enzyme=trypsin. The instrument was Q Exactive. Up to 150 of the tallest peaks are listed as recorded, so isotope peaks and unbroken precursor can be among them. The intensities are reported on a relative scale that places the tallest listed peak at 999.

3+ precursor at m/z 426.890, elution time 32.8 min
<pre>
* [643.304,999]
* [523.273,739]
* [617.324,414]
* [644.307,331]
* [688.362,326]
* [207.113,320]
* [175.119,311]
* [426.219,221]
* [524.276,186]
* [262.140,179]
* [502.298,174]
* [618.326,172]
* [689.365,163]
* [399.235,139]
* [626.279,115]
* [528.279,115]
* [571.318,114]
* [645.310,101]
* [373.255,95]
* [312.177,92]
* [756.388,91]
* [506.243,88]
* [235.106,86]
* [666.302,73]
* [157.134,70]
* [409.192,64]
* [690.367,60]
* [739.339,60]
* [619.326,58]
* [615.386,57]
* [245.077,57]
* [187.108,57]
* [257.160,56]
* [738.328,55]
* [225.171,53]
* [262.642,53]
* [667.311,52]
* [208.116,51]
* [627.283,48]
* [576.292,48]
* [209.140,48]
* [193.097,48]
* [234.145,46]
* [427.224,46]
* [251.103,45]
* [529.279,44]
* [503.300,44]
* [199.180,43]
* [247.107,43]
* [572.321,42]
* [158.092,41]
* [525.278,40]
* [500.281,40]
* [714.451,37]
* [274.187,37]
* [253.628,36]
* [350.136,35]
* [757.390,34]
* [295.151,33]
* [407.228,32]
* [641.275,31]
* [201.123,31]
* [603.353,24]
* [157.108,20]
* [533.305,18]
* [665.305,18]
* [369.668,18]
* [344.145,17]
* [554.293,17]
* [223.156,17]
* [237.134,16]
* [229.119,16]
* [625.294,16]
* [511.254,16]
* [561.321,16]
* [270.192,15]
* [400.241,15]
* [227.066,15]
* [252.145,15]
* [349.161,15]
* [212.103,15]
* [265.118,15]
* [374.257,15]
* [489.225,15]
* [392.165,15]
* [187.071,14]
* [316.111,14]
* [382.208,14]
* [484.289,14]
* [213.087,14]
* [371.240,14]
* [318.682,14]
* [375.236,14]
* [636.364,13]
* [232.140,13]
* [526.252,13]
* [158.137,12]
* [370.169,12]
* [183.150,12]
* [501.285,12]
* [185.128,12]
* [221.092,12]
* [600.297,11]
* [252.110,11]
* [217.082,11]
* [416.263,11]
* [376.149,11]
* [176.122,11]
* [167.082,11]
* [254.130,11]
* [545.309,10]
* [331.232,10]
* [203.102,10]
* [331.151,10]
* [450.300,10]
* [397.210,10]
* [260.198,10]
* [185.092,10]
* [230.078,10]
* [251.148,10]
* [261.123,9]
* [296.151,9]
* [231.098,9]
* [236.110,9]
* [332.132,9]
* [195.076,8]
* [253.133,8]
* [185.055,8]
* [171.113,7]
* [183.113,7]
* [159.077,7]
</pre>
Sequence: RLEEDLPNHR
Estimated confidence: almost certain
Other possibilities: none close
Matched intensity: 51%
Cleavages seen: 7 of 9
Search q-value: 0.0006
Observed mass: 1277.648 Da
Annotated peaks:
y1-H2O: 157.108
y1-NH3: 158.092
y1: 175.119
y1 isotope: 176.122
internal-DL-CO: 201.123
internal-PN: 212.103
internal-ED-CO: 217.082
internal-ED-H2O: 227.066
internal-DL: 229.119
internal-ED: 245.077
internal-NH: 252.110
y4-NH3^2: 253.628
y4-NH3^2 isotope: 254.130
y4^2: 262.140
y4^2 isotope: 262.642
b2: 270.192
y2-NH3: 295.151
y2-NH3 isotope: 296.151
y2: 312.177
y5^2: 318.682
internal-PNH: 349.161
a3: 371.240
b3-NH3: 382.208
b3: 399.235
b3 isotope: 400.241
y3-NH3: 409.192
a4: 500.281
a4 isotope: 501.285
y4-NH3: 506.243
b4-NH3: 511.254
y4: 523.273
y4 isotope: 524.276
y4 2nd isotope: 525.278
b4: 528.279
b4 isotope: 529.279
b5-H2O: 625.294
b5-NH3: 626.279
b5-NH3 isotope: 627.283
y5: 636.364
b5: 643.304
b5 isotope: 644.307
b5 2nd isotope: 645.310
b6: 756.388
b6 isotope: 757.390